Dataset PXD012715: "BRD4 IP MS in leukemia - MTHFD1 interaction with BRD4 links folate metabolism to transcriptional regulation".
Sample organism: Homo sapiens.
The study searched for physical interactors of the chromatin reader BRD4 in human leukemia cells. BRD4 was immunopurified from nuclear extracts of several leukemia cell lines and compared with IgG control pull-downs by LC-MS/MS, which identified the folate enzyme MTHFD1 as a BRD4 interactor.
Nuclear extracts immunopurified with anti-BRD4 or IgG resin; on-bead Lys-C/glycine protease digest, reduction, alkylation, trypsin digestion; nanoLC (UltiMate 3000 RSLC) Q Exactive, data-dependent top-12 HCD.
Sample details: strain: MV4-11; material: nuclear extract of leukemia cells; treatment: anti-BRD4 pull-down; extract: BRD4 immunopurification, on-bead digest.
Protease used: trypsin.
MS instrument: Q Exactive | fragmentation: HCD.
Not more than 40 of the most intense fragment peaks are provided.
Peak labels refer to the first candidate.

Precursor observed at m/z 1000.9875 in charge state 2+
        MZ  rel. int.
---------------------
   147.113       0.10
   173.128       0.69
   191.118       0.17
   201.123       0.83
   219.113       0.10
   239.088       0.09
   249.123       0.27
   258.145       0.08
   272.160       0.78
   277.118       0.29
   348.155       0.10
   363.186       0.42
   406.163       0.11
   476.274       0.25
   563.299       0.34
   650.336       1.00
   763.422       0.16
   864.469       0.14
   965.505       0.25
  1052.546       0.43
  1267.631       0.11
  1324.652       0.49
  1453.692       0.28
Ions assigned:
  650.336 y6
  201.123 b2
  272.160 b3
  173.128 a2
  1324.652 y13
  1052.546 y10
  363.186 y3
  563.299 y5
  277.118 int. FE
  1453.692 y14
  249.123 int. FE-CO
  476.274 y4
  965.505 y9
  191.118 int. AF-CO
  763.422 y7
  864.469 y8
  1267.631 y12
  406.163 int. FEE
  147.113 y1
  348.155 int. AFE
  219.113 int. AF
  258.145 y2-H2O
Suggested sequence: SLAFEEGSQSTTISSLSEK
Reliability: firm, 99%
Share of listed intensity explained: 99%; Bonds covered: 14 of 18; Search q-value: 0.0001; Protein: Serine-protein kinase ATM (ATM, Q13315); Species: Homo sapiens; Residues the ladder does not order: S1-L2, F4-E5, S8-Q9, S17-E18